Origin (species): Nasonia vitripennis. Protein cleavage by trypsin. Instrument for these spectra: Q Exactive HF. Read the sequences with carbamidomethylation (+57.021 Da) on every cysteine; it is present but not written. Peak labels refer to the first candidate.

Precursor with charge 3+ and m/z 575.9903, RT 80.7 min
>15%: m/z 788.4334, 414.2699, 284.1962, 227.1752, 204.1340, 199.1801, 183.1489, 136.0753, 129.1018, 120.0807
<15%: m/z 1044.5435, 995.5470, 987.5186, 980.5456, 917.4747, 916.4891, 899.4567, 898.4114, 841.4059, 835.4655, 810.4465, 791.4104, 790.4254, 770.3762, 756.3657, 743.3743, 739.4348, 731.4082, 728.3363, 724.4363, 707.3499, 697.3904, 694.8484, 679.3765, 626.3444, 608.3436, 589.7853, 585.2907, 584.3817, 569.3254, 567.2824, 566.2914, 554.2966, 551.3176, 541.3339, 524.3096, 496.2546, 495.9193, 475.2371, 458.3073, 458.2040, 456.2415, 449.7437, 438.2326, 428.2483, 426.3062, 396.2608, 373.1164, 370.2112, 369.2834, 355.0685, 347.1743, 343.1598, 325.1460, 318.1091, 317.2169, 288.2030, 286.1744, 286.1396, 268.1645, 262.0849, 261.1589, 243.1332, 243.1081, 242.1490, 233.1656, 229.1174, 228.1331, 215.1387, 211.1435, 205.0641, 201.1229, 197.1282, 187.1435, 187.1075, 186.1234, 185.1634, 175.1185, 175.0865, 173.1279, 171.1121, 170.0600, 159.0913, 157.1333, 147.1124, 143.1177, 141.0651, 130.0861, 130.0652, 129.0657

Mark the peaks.
ion	m/z
y4	414.2699
a2	199.1801
y2	204.1340
y8	788.4334
b2	227.1752
b3	284.1962
y1-H2O	129.1018
internal IP-CO	183.1489
y6	584.3817
internal LG-CO	143.1177
b6	569.3254
internal GLGD	343.1598
internal LG	171.1121
y1	147.1124
b8	739.4348
y8-CH4SO	724.4363
internal IP	211.1435
y7	731.4082
y11	1044.5435
internal DL-CO	201.1229
y3	317.2169
y1-NH3	130.0861
y2-H2O	186.1234
y9-NH3	899.4567
y4-H2O	396.2608
internal LGD	286.1396
internal GIP	268.1645
b6-H2O	551.3176
internal GA	129.0657
internal GM[Oxidation]G	262.0849
y9	916.4891
internal GM[Oxidation]	205.0641
internal DL	229.1174
a6	541.3339
y2-NH3	187.1075
y11-CH4SO	980.5456
internal GLG	228.1331
internal LGA	242.1490
y10	987.5186
b11	995.5470

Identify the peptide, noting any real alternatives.
ILGLGDLGAQGM[Oxidation]GIPIGK 99%